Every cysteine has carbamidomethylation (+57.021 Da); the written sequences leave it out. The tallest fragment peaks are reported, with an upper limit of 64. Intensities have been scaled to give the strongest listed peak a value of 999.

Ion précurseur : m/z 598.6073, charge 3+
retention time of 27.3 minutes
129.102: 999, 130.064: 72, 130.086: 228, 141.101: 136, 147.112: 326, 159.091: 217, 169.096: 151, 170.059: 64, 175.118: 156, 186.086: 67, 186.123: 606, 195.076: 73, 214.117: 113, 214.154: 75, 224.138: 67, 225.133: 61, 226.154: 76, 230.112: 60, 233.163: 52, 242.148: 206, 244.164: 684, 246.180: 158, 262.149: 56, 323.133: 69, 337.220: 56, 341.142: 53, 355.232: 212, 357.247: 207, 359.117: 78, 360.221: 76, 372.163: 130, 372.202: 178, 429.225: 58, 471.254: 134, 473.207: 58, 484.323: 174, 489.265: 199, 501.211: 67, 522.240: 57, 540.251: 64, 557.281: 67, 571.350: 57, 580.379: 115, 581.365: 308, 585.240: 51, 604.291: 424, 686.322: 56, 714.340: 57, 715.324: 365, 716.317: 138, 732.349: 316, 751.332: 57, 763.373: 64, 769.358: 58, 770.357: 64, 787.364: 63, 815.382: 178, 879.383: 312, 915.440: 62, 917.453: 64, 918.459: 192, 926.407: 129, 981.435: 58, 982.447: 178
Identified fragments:
y(1)-H2O	129.102
y(1)-NH3	130.086
y(1)	147.112
immonium W	159.091
b(2)-NH3	169.096
int(GQ)	186.086
b(2)	186.123
int(NV)	214.117
int(TQ)	230.112
y(2)	246.180
int(DEN)	359.117
y(3)	360.221
int(WGQ)	372.163
b(3)	372.202
b(4)	429.225
y(4)-H2O	471.254
y(4)	489.265
int(WGQE)	501.211
b(5)-NH3	540.251
b(5)	557.281
y(5)	604.291
b(6)	686.322
y(6)-H2O	714.340
y(6)-NH3	715.324
y(6)	732.349
b(7)-H2O	769.358
b(7)	787.364
y(7)-CH4SO	815.382
y(7)	879.383
First choice: GKWGQETQM[Oxidation]QDENVK
Confidence: 99%
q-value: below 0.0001; Protein match: Galectin (MEDL_20561, A0A8S3RA59); Protein positions: 102-116; Protein's organism: Mytilus edulis; Observed mass: 1792.800 Da; Residues whose order the peaks leave open: G1-K2

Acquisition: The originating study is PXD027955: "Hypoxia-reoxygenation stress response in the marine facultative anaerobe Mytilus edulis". Organism(s): Mytilus edulis. Conditions of this sample: material: digestive gland mitochondria; extract: phosphoprotein enrichment; treatment: hypoxia-reoxygenation (10 min anoxia, 15 min reoxygenation). Protease: trypsin. Measurements were performed with Q Exactive as the instrument.